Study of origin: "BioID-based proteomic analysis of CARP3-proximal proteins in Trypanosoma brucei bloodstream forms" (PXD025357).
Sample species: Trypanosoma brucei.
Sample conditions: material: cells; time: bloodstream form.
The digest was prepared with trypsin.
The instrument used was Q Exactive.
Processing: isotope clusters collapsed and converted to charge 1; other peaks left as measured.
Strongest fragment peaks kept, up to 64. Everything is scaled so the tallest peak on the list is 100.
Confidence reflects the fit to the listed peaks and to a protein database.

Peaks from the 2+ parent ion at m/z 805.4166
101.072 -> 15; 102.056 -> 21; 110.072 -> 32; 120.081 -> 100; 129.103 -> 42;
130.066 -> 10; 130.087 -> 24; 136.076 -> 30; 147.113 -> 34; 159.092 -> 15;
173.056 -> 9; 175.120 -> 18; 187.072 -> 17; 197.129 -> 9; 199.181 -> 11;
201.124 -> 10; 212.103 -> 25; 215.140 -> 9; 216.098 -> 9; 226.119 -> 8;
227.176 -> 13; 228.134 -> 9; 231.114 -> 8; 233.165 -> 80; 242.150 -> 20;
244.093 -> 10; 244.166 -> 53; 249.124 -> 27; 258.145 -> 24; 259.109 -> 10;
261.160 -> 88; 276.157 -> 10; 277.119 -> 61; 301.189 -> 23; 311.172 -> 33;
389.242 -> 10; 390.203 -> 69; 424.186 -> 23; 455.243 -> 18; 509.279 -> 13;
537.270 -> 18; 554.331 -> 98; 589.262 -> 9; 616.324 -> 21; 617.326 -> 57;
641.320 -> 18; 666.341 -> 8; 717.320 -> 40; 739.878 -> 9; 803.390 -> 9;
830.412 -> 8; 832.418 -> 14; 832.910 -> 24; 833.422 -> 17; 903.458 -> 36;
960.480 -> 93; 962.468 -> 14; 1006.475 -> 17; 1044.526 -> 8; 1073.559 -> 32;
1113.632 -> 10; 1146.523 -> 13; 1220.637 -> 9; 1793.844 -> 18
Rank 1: LFEFIGAYDPNVPK (prob. 0.99)
Elemental formula: C78H112N16O21; Calculated mass: 1608.8188 Da; Precursor error: -0.1 ppm; Matched intensity: 65%; Bonds covered: 9 of 13; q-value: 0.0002; Protein match: Rab GDP dissociation inhibitor (Tb03.48K5.180, Q582R7); Location: 142-155; Taxon: Trypanosoma brucei; Observed mass: 1608.819 Da
Identified fragments: imm(E) = 102.06; imm(F) = 120.08; y1-H2O = 129.10; y1-NH3 = 130.09; imm(Y) = 136.08; y1 = 147.11; VP internal = 197.13; PN internal = 212.10; a2 = 233.17; IGA internal = 242.15; y2 = 244.17; FE-CO internal = 249.12; FE-H2O internal = 259.11; b2 = 261.16; FE internal = 277.12; PNV internal = 311.17; b3 = 390.20; FEF internal = 424.19; a4 = 509.28; b4 = 537.27; y5 = 554.33; y12-H2O^2 = 666.34; y13-H2O^2 = 739.88; y7 = 832.42; y8 = 903.46; y9 = 960.48; y10 = 1073.56; y11 = 1220.64